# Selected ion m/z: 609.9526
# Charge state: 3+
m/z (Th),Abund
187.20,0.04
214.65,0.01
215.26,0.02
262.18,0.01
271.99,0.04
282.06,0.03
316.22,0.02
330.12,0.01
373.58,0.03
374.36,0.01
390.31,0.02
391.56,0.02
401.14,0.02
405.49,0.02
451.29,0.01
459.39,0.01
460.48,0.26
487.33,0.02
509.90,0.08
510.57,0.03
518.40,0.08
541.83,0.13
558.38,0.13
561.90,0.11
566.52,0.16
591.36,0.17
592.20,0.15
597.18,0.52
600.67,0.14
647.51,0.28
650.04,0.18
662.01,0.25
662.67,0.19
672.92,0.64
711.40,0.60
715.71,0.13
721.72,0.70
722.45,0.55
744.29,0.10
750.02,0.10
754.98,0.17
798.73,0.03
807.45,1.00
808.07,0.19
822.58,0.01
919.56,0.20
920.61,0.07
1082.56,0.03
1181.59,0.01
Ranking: {"DVDEAYM[Oxidation]NKVELE[Methyl]SR": 0.45, "DVDEAYM[Oxidation]NKVE[Methyl]LESR": 0.45}
Protein's organism: Homo sapiens
Labelled peaks (top candidate): y2 +SR 262.18 | y4 +LE[Methyl] 518.40 | y10(2+) 650.04 | y12(2+) +EA 750.02 | y13(2+) +D 807.45 | b3 +DVD 330.12 | b9 1082.56 | b9(2+) 541.83 | b10 +V 1181.59 | b10(2+) 591.36 | a2 187.20 | y5 or b11-NH3(2+) 647.51

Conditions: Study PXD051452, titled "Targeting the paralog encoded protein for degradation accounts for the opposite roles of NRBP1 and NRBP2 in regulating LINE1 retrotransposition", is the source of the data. Material from Homo sapiens was analysed. The sample: strain: MCF-7; material: cells; extract: immunoprecipitate, in-gel trypsin digest. Proteolytic enzyme: trypsin. The fragment scans are low resolution (about ±0.5 m/z).